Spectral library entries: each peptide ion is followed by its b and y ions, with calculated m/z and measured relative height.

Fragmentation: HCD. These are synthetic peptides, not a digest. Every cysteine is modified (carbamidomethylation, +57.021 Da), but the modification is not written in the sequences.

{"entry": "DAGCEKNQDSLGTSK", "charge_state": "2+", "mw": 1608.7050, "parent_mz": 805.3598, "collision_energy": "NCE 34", "mz": [147.113, 187.071, 234.145, 244.093, 335.193, 354.182, 392.214, 404.123, 452.185, 505.298, 509.698, 533.166, 539.280, 553.214, 592.330, 603.802, 638.267, 661.261, 683.817, 707.357, 712.328, 747.846, 775.304, 835.416, 903.362, 949.458, 1018.389, 1077.553, 1105.422, 1206.596, 1218.505, 1275.527, 1366.627, 1423.648], "ab": [43, 45, 99, 26, 43, 3, 100, 19, 5, 31, 3, 18, 12, 8, 66, 4, 3, 12, 11, 35, 38, 31, 24, 23, 15, 84, 21, 44, 16, 26, 8, 4, 6, 7], "assignment": ["y1", "b2", "y2", "b3", "y3", "y7²⁺", "y4", "b4", "b8²⁺", "y5", "b9²⁺", "b5", "y10²⁺", "b10²⁺", "y6", "y11²⁺", "b12²⁺", "b6", "y12²⁺", "y7", "y13²⁺", "y14²⁺", "b7", "y8", "b8", "y9", "b9", "y10", "b10", "y11", "b11", "b12", "y12", "y13"]}

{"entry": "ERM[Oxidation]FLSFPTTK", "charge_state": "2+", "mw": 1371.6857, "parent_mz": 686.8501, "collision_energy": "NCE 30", "mz": [147.113, 248.160, 286.151, 349.208, 446.261, 464.223, 580.255, 593.329, 622.329, 680.361, 693.339, 780.371, 793.445, 927.439, 940.514, 1087.549, 1125.540, 1226.587], "ab": [40, 79, 8, 8, 100, 6, 3, 14, 33, 20, 12, 23, 3, 87, 2, 3, 16, 10], "assignment": ["y1", "y2", "b2", "y3", "y4", "b7²⁺", "b4", "y5", "y10²⁺", "y6", "b5", "b6", "y7", "b7", "y8", "y9", "b9", "b10"]}

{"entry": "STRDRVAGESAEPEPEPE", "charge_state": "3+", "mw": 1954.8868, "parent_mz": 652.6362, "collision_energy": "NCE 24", "mz": [245.113, 471.209, 630.302, 743.350, 791.876, 856.398], "ab": [66, 6, 8, 33, 1, 100], "assignment": ["y2", "y4", "b12²⁺", "b14²⁺", "b15²⁺", "b16²⁺"]}

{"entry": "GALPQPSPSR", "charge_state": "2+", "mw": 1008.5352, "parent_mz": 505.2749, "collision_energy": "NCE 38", "mz": [129.066, 175.119, 242.150, 272.148, 359.204, 384.704, 446.236, 543.289, 671.347, 768.400], "ab": [2, 4, 2, 2, 6, 5, 4, 100, 6, 49], "assignment": ["b2", "y1", "b3", "y5²⁺", "y3", "y7²⁺", "y4", "y5", "y6", "y7"]}